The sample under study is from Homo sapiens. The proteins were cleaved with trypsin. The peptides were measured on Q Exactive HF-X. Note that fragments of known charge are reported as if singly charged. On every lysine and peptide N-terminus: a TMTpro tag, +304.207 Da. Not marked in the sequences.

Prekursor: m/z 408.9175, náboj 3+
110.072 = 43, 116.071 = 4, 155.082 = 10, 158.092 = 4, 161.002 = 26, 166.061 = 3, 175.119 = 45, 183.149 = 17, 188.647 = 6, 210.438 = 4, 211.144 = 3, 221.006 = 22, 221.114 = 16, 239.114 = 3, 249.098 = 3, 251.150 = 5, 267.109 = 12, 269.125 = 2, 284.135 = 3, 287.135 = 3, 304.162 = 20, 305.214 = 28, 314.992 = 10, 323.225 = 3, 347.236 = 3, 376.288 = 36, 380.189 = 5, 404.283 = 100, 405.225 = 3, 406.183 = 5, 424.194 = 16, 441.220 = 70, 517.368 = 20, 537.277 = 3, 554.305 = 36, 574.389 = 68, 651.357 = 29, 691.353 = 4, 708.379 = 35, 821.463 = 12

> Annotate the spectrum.
175.12 y1 +R, 304.16 y2 +E, 441.22 y3 +H, 221.11 y3 2+, 554.31 y4 +I, 651.36 y5 +P, 708.38 y6 +G, 821.46 y7 +L, 404.28 b1 +V, 517.37 b2 +L, 574.39 b3 +G, 158.09 y1-NH3, 287.14 y2-NH3, 424.19 y3-NH3, 537.28 y4-NH3, 691.35 y6-NH3, 376.29 a1, 155.08 internal GP, 183.15 internal PI-CO, 211.14 internal PI, 239.11 internal HE-CO, 249.10 internal HE-H2O, 251.15 internal IH, 267.11 internal HE, 405.23 internal GPIH, 110.07 immonium H, 305.21 cleaved tag

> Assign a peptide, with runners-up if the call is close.
VLGPIHER (0.99)